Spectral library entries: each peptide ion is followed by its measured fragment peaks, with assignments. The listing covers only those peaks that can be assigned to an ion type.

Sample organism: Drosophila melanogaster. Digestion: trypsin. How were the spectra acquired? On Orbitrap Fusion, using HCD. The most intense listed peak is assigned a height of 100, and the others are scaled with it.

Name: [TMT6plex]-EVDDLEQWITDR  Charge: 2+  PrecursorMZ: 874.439
112.087, 9 = imm(R-NH3)
158.092, 10 = y1-NH3
159.091, 57 = imm(W)
175.119, 100 = y1
217.081, 5 = int(TD)
230.170, 64 = cleaved tag
258.108, 7 = int(EQ)
273.119, 7 = y2-NH3
290.145, 7 = y2
315.144, 5 = int(QW)
330.129, 4 = int(VDD)
331.217, 26 = a1
359.212, 48 = b1
371.192, 7 = int(LEQ)
374.167, 10 = y3-NH3
391.193, 10 = y3
430.286, 9 = a2
458.281, 15 = b2
473.188, 4 = int(DDLE)
504.277, 9 = y4
573.308, 34 = b3
673.329, 4 = y5-NH3
688.334, 78 = b4
690.356, 11 = y5
773.428, 4 = a5
801.421, 28 = b5
818.414, 22 = y6
865.429, 8 = parent-H2O^2+
902.467, 8 = a6
930.460, 52 = b6
1030.522, 11 = a7
1058.519, 58 = b7
1060.541, 53 = y8
1175.567, 40 = y9
1216.607, 8 = a8
1244.598, 12 = b8
1290.593, 20 = y10
1389.661, 23 = y11
Reliability: secure

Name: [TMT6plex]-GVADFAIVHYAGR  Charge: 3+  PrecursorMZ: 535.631
110.071, 56 = imm(H)
112.087, 4 = imm(R-NH3)
120.081, 48 = imm(F)
136.076, 3 = imm(Y)
158.092, 5 = y1-NH3
175.119, 12 = y1
207.113, 2 = int(YA-CO)
209.140, 6 = int(VH-CO)
215.114, 5 = y2-NH3
230.169, 10 = cleaved tag
232.140, 3 = y2
235.107, 3 = int(YA)
237.134, 13 = int(VH)
259.197, 2 = a1
273.134, 12 = int(HY-CO)
286.151, 3 = y3-NH3
301.129, 14 = int(HY)
302.153, 17 = y5^2+
303.177, 13 = y3
350.219, 2 = int(IVH)
351.688, 3 = y6^2+
358.263, 3 = a2
386.260, 12 = b2
400.198, 6 = int(VHY)
449.213, 5 = y4-NH3
457.297, 8 = b3
466.240, 42 = y4
572.323, 100 = b4
586.272, 6 = y5-NH3
603.299, 38 = y5
691.394, 8 = a5
702.366, 22 = y6
719.392, 49 = b5
762.435, 13 = a6
790.429, 52 = b6
815.452, 10 = y7
875.513, 3 = a7
886.490, 4 = y8
903.512, 12 = b7
1002.577, 3 = b8
Reliability: secure

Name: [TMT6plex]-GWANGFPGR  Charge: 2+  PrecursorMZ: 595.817
112.087, 21 = imm(R-NH3)
120.081, 67 = imm(F)
155.081, 14 = int(PG)
158.092, 25 = y1-NH3
159.091, 23 = imm(W)
172.071, 5 = int(NG)
175.119, 63 = y1
215.113, 18 = y2-NH3
230.169, 55 = cleaved tag
259.196, 10 = a1
287.191, 29 = b1
312.166, 100 = y3-NH3
329.193, 37 = y3
445.276, 24 = a2
459.235, 8 = y4-NH3
473.270, 28 = b2
476.260, 8 = y4
516.312, 7 = a3
533.282, 14 = y5
544.307, 25 = b3
587.303, 9 = parent-NH3^2+
630.302, 6 = y6-NH3
630.356, 8 = a4
647.326, 14 = y6
658.351, 42 = b4
687.376, 16 = a5
715.372, 87 = b5
718.361, 24 = y7
834.446, 69 = a6
862.440, 36 = b6
904.443, 13 = y8
Reliability: secure